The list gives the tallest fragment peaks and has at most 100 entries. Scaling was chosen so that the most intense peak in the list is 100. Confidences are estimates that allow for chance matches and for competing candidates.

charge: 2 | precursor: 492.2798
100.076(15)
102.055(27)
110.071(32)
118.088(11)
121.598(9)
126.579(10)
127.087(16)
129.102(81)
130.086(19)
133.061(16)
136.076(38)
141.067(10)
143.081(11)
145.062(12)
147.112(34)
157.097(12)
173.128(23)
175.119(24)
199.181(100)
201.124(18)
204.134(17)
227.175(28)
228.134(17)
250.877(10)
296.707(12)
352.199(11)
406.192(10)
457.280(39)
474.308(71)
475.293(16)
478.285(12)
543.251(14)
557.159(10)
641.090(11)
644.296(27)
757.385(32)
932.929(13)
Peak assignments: H immonium 110.071 | y1-H2O 129.102 | y1-NH3 130.086 | y1 147.112 | a2 199.181 | y2 204.134 | b2 227.175 | int LTH 352.199 | y4 406.192 | y5 543.251 | y6 644.296 | y7 757.385
Candidate sequences:
1. LILTHSDGK | 99%
Formula: C43H74N12O14 | Monoisotopic mass: 982.5447 Da | Precursor mass error: +0.3 ppm | Intensity explained: 47% | Cleavages seen: 6 of 8 | Residues the ladder does not order: S6-D7

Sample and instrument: The digesting enzyme was trypsin. Mass spectrometer: Q Exactive HF. Fragmentation method: HCD.